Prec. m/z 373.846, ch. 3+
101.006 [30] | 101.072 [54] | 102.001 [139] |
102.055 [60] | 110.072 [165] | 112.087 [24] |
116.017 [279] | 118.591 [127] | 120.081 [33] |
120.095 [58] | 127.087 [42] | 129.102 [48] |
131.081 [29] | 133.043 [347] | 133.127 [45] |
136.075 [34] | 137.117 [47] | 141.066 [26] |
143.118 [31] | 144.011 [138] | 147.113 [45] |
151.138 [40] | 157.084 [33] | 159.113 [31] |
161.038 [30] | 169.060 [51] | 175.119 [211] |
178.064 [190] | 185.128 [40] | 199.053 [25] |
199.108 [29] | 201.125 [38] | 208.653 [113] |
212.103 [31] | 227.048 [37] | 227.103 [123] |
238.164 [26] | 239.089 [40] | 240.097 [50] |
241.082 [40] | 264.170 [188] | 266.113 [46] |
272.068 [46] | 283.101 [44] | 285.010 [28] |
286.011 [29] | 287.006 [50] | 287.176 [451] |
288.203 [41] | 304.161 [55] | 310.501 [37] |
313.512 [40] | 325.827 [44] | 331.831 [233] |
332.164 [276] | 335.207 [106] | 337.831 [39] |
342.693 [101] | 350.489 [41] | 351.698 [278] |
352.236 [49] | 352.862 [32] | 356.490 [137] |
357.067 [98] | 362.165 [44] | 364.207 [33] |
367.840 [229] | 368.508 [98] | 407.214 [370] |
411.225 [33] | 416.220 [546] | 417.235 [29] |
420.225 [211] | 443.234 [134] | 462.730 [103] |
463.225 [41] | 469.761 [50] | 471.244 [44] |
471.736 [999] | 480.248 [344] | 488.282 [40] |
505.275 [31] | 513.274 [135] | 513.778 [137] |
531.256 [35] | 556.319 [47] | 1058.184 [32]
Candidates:
#1 C(+57.02)QEELRER, probability 99%
Molecular formula: C43H74N16O17S
Intensity explained: 47%
Backbone bonds with an ion: 6 of 7
Taxon: Homo sapiens
Order not shown by the fragments: L5-R6
Peaks accounted for: 471.736 -> y7-NH3 2+ | 416.220 -> y6 2+ | 287.176 -> y4 2+ | 407.214 -> y6-H2O 2+ | 133.043 -> a1 | 480.248 -> y7 2+ | 351.698 -> y5 2+ | 367.840 -> p-H2O 3+ | 175.119 -> y1 | 443.234 -> y3-NH3 | 342.693 -> y5-H2O 2+ | 102.055 -> imm. E | 304.161 -> y2 | 101.072 -> imm. Q | 556.319 -> y4-NH3 | 272.068 -> b2-NH3 | 471.244 -> y7-H2O 2+ | 112.087 -> imm. R-NH3

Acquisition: The sample material stems from Homo sapiens. The peptides result from digestion with trypsin. Fragmentation by HCD.